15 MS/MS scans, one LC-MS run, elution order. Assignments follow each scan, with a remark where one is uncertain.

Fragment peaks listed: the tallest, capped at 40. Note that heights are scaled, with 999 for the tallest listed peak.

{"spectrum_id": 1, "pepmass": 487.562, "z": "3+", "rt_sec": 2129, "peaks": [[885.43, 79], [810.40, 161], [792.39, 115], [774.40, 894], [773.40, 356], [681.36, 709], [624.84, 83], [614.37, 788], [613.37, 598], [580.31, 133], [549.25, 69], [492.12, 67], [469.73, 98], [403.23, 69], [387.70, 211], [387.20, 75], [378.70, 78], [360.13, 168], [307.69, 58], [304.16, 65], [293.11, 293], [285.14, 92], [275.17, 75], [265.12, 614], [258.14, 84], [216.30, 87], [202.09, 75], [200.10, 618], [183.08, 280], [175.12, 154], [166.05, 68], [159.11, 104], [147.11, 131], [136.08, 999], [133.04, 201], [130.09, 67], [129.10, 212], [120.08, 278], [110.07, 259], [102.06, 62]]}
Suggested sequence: HFYTFTNEHHK
Posterior probability: 90%
Calculated monoisotopic mass: 1459.6633 Da
Share of listed intensity explained: 23%
Residues whose order the peaks leave open: H1-F2, Y3-T4, F5-H10
Peak identities: immonium E at 102.06; immonium H at 110.07; immonium F at 120.08; y1-H2O at 129.10; y1-NH3 at 130.09; immonium Y at 136.08; y1 at 147.11; b2 at 285.14; b4 at 549.25
Apparently also in the isolation window: AQC[+57.0215]PIVER, charge 2, m/z 486.75; its peaks: y1 at 175.12; b2 at 200.10; y2 at 304.16; b3 at 360.13; y3 at 403.23; y5 at 613.37; y6 at 773.40

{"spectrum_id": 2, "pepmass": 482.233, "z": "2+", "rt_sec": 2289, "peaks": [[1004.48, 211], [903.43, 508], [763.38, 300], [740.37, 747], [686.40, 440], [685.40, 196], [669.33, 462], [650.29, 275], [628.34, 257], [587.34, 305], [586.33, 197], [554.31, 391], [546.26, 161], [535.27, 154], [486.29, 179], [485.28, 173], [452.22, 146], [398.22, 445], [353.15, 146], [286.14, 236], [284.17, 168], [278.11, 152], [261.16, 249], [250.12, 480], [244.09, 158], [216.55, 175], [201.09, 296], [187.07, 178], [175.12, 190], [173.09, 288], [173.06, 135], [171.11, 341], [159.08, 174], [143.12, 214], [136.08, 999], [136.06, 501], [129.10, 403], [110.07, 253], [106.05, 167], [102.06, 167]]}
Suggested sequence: AELDTVC[+57.0215]R
Posterior probability: 90%
Calculated monoisotopic mass: 962.4491 Da
Share of listed intensity explained: 14%
Residues whose order the peaks leave open: A1-E2, T5-C7
Peak identities: immonium E at 102.06; a2 at 173.09; y1 at 175.12; b2 at 201.09; y4 at 535.27; y5 at 650.29; y6 at 763.38
Apparently also in the isolation window: LGDASTYADGVHNK, charge 3, m/z 483.23; its peaks: b2 at 171.11; y2 at 261.16; b3 at 286.14; y3 at 398.22; y5 at 554.31; y6 at 669.33; y7 at 740.37; y8 at 903.43; y9 at 1004.48

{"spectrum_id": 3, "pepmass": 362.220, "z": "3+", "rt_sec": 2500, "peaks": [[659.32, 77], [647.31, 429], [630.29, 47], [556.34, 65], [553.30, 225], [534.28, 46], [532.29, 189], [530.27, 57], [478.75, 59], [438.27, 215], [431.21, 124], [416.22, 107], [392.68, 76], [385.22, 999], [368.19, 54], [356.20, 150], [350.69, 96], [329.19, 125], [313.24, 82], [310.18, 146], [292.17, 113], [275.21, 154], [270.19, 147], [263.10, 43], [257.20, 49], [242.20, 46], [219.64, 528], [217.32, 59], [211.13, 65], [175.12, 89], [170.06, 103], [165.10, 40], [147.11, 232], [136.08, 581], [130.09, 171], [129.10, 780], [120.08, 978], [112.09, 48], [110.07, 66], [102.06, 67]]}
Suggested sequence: KVLSGALSPGR
Posterior probability: 90%
Calculated monoisotopic mass: 1083.6400 Da
Share of listed intensity explained: 8%
Residues whose order the peaks leave open: K1-A6, P9-G10
Peak identities: immonium R-NH3 at 112.09; y3++ at 165.10; y1 at 175.12; y6-NH3++ at 292.17; y3 at 329.19; y4 at 416.22; b6 at 556.34

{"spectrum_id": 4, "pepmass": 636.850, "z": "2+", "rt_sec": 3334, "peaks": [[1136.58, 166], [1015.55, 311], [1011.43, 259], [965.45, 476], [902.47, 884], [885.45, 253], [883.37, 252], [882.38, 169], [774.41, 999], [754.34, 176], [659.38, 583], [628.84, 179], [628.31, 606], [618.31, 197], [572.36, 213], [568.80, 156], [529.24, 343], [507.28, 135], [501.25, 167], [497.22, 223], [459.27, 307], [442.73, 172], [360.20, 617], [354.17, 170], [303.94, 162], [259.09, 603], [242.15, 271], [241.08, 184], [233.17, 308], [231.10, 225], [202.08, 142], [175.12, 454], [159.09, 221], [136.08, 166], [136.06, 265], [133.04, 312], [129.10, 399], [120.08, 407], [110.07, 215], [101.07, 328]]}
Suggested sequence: RLEAELEAVSR
Posterior probability: 60%
Alternative assignments: TGGVEAVKNELR [5%]
Peak identities for the leading candidate: y1 at 175.12
Apparently also in the isolation window: EEIQDSLVGQR, charge 2, m/z 637.32; its peaks: b2 at 259.09; y3 at 360.20; y4 at 459.27; y6 at 659.38; y7 at 774.41; y8 at 902.47; y9 at 1015.55

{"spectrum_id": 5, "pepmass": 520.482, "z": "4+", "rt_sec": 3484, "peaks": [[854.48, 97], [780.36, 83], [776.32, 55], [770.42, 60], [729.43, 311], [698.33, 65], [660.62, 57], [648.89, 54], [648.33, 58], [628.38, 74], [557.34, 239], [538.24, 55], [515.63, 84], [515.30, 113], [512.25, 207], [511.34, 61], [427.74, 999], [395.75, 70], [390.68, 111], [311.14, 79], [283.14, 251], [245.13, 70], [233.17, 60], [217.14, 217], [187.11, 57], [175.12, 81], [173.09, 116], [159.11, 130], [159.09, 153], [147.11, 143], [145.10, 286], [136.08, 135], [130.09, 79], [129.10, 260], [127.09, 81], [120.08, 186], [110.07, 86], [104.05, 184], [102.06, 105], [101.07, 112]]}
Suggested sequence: VWDKSESGDWHC[+57.0215]TASWK
Posterior probability: 60%
Peak identities: immonium E at 102.06; immonium H at 110.07; y1-H2O at 129.10; y1-NH3 at 130.09; y1 at 147.11; immonium W at 159.09; b4-NH3 at 512.25; y8++ at 538.24; y16+++ at 660.62

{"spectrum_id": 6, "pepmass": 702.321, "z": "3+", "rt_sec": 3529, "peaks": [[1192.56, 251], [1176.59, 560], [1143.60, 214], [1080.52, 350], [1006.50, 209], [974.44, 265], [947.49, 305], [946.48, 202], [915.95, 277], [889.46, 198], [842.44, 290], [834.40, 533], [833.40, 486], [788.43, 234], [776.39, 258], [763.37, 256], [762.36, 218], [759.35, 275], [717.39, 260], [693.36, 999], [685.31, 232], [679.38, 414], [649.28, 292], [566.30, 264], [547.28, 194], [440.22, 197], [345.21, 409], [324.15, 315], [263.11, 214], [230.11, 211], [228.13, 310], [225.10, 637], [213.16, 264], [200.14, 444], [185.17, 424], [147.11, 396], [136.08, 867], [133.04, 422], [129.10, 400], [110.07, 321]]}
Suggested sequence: SHVLELYC[+57.0215]ESQC[+57.0215]DSHLK
Posterior probability: 90%
Calculated monoisotopic mass: 2103.9354 Da
Share of listed intensity explained: 33%
Residues whose order the peaks leave open: S1-H2, V3-E5, C8-E9, S10-Q11, C12-L16
Peak identities: immonium H at 110.07; y1-H2O at 129.10; immonium C(cam) at 133.04; immonium Y at 136.08; y1 at 147.11; b2 at 225.10; b5 at 566.30; b6 at 679.38; y6 at 759.35; b7 at 842.44; y8 at 974.44
Apparently also in the isolation window: QVTQLAIDTEER, charge 2, m/z 701.86; its peaks: b2 at 228.13; y5 at 649.28; y6 at 762.36; y7 at 833.40; y8 at 946.48

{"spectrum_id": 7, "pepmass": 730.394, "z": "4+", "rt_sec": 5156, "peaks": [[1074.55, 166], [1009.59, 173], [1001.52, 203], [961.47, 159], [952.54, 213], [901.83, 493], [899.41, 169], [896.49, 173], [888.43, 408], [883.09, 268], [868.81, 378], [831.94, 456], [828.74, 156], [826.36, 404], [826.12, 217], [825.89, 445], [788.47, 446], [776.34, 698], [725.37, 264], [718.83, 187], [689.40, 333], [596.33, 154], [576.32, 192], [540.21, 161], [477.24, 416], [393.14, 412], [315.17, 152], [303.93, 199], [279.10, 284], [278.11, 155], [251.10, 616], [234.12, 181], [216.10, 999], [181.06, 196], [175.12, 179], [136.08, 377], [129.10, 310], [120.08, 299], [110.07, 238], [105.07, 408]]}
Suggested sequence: SQVETEDLILKPGVVHVIDIDRGEEK
Posterior probability: 60%
Peak identities: immonium H at 110.07; y1-H2O at 129.10; b2 at 216.10; b3 at 315.17; y15++ at 831.94; y23+++ at 868.81; y24+++ at 901.83; y17++ at 952.54; y8 at 961.47; y9 at 1074.55

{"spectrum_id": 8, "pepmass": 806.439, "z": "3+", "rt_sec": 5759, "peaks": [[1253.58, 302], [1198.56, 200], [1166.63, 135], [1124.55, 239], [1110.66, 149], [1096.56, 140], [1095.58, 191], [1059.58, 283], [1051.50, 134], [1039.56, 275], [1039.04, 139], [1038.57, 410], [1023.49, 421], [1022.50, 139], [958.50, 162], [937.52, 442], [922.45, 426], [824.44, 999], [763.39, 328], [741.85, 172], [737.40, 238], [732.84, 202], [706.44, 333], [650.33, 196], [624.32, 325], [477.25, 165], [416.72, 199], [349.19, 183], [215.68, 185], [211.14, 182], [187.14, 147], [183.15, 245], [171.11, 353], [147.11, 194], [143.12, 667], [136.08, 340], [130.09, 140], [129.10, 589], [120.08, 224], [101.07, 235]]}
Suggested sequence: VKLYDIEQQQITDALENIRK
Posterior probability: 60%
Peak identities: immonium Q at 101.07; y1-H2O at 129.10; y1-NH3 at 130.09; immonium Y at 136.08; y1 at 147.11; b2-NH3 at 211.14; y17++ at 1039.04; y9 at 1059.58; y18++ at 1095.58

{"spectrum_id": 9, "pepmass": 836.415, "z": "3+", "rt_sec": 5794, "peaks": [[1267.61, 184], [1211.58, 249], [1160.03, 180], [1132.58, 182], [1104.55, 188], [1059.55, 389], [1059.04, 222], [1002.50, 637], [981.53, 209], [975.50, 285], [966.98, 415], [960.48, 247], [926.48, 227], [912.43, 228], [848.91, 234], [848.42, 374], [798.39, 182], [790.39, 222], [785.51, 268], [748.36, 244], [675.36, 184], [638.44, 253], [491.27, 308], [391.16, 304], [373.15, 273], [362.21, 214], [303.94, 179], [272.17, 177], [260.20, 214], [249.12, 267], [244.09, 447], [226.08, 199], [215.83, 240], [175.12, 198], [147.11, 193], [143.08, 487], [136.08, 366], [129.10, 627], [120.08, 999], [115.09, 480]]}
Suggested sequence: ENFLAGRPPELGQGDMDVASYLK
Posterior probability: 90%
Calculated monoisotopic mass: 2506.2162 Da
Share of listed intensity explained: 46%
Residues whose order the peaks leave open: E1-N2, G6-Y21
Peak identities: immonium F at 120.08; y1-H2O at 129.10; immonium Y at 136.08; y1 at 147.11; b2-H2O at 226.08; b2 at 244.09; y2 at 260.20; b3-H2O at 373.15; b3 at 391.16; y18++ at 966.98; y19++ at 1002.50; y20++ at 1059.04; y20++ iso1 at 1059.55; y21++ at 1132.58

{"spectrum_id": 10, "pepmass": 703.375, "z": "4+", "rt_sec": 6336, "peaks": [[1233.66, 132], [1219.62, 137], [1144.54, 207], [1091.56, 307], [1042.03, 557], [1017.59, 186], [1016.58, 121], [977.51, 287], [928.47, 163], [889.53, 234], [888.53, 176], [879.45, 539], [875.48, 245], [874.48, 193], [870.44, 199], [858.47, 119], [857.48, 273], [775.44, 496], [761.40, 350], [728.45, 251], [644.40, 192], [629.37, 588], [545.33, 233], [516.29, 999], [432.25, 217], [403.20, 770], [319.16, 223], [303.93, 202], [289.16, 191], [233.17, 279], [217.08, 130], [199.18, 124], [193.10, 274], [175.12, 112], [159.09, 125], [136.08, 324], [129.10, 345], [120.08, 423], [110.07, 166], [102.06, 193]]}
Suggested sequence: YAFLLHGYQPVHPSFPVEVLINGGR
Posterior probability: 90%
Calculated monoisotopic mass: 2809.4704 Da
Share of listed intensity explained: 53%
Residues whose order the peaks leave open: Y1-F15, P16-V17
Peak identities: immonium E at 102.06; immonium H at 110.07; immonium F at 120.08; immonium Y at 136.08; y1 at 175.12; y3 at 289.16; y4 at 403.20; y5 at 516.29; y6 at 629.37; y8 at 857.48; b15-H2O++ at 870.44; b15++ at 879.45; b17++ at 977.51; b18++ at 1042.03; b19++ at 1091.56
Apparently also in the isolation window: KFVGGSGQISEQIMVLLGDK, charge 3, m/z 702.71; its peaks: y3 at 319.16; y4 at 432.25; y5 at 545.33; y6 at 644.40; b8 at 761.40; y7 at 775.44; b9 at 874.48; y8 at 888.53; y9 at 1016.58

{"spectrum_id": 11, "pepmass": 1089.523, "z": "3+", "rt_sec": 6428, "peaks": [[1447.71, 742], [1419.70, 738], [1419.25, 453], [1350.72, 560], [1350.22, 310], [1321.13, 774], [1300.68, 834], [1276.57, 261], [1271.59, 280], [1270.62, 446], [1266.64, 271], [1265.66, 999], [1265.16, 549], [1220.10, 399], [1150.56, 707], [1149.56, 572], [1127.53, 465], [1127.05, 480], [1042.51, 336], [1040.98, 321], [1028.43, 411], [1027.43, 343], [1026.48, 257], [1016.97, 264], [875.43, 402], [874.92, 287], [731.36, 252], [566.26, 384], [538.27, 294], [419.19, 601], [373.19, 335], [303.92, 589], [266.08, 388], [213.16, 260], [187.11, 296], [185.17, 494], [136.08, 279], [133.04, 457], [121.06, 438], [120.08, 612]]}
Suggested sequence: VLC[+57.0215]GPVTTSVFLEDC[+57.0215]RDC[+57.0215]VLAVAC[+57.0215]QQLR
Posterior probability: 90%
Calculated monoisotopic mass: 3265.5716 Da
Share of listed intensity explained: 36%
Residues whose order the peaks leave open: V1-L2, G4-V6, S9-V10, F11-D14, C15-R28
Peak identities: immonium F at 120.08; immonium C(cam) at 133.04; a2 at 185.17; b2 at 213.16; b3 at 373.19; y14++ at 874.92; y14++ iso1 at 875.43; y18++ at 1127.05; y20++ at 1220.10; y21++ at 1270.62; y11-NH3 at 1300.68; y22++ at 1321.13; y25++ at 1447.71

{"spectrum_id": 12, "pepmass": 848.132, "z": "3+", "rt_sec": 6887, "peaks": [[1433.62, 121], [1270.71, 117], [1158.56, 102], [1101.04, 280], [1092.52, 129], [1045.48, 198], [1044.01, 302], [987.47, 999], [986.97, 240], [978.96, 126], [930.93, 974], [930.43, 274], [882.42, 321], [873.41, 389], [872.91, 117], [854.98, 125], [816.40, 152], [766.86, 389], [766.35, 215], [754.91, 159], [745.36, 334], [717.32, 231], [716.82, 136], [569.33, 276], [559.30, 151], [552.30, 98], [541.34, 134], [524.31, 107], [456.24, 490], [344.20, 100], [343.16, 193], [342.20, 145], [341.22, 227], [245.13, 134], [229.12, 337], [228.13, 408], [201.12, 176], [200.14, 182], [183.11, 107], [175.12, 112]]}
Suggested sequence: IMVMYPVPLDIPEIPHGVPLPSK
Posterior probability: 60%
Peak identities: b2 at 245.13; b3 at 344.20; y5-NH3 at 524.31; y5 at 541.34; y16++ at 854.98; y12 at 1270.71
Apparently also in the isolation window: LDINLLDNVVNC[+57.0215]LYHGEGAQQR, charge 3, m/z 847.76; its peaks: y1 at 175.12; b2 at 229.12; b3 at 342.20; b4 at 456.24; y5 at 559.30; b5 at 569.33; y7 at 745.36; y8 at 882.42; y9 at 1045.48; y10 at 1158.56

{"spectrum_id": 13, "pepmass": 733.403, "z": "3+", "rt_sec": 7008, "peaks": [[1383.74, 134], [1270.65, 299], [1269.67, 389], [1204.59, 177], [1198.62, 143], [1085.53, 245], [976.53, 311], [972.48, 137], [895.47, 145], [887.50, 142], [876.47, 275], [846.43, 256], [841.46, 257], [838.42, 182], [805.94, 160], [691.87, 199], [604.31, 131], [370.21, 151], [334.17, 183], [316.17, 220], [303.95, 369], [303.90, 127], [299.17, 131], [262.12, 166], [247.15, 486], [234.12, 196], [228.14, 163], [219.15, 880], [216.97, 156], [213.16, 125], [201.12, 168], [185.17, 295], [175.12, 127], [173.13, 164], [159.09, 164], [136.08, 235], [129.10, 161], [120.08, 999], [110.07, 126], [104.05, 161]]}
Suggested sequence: VFSLAANLIAIDSHVLC[+57.0215]GAVK
Posterior probability: 90%
Calculated monoisotopic mass: 2197.1929 Da
Share of listed intensity explained: 61%
Residues whose order the peaks leave open: V1-F2, A5-L8, D12-K21
Peak identities: immonium H at 110.07; immonium F at 120.08; y1-H2O at 129.10; int. SL-CO at 173.13; int. VL-CO at 185.17; int. SL at 201.12; int. VL at 213.16; a2 at 219.15; int. NL at 228.14; b2 at 247.15; int. ANL at 299.17; b3-H2O at 316.17; b3 at 334.17; int. LAAN at 370.21; y13++ at 691.87; y17++ at 876.47; y19++ at 976.53; y10 at 1085.53; y11 at 1198.62; y12 at 1269.67

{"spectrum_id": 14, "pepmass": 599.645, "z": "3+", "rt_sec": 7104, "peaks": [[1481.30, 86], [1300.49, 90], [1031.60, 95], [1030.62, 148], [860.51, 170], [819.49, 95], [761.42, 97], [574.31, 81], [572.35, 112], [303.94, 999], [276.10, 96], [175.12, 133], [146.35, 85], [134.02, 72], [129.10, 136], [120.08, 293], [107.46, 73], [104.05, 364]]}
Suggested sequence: SGMFC[+57.0215]AIGIVVEMVKR
Posterior probability: 90%
Calculated monoisotopic mass: 1795.9147 Da
Share of listed intensity explained: 44%
Residues whose order the peaks leave open: S1-M3, F4-A6, G8-I9, V11-K15
Peak identities: immonium M at 104.05; immonium F at 120.08; y1 at 175.12; b3 at 276.10; y10++ at 572.35; y6 at 761.42; y7 at 860.51; y9 at 1030.62

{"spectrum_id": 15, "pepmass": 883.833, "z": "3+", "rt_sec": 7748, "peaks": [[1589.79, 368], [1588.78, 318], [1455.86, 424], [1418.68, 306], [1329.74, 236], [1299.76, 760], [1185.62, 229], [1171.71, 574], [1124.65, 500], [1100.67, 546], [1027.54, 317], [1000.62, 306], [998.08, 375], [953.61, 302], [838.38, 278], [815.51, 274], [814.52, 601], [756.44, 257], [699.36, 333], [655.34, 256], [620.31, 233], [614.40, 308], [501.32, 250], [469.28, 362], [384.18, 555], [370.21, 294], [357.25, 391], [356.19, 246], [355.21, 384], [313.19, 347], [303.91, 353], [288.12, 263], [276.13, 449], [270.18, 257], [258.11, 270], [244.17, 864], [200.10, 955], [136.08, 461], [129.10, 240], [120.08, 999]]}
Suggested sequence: LSGGSPGVPVDKLIAEESVSLLAAALR
Posterior probability: 90%
Calculated monoisotopic mass: 2648.4749 Da
Share of listed intensity explained: 18%
Residues whose order the peaks leave open: L1-S5, P6-V8, P9-I14, A15-E17, S18-V19, S20-L21, A23-R27
Peak identities: y5 at 501.32; y6 at 614.40; b8 at 655.34; y8 at 814.52; y19++ at 998.08; y10 at 1000.62; y22++ at 1124.65; y13 at 1329.74

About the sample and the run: The sample derives from Mus musculus. Protease used: trypsin. The instrument in this experiment was Q Exactive HF-X; ions were fragmented by HCD.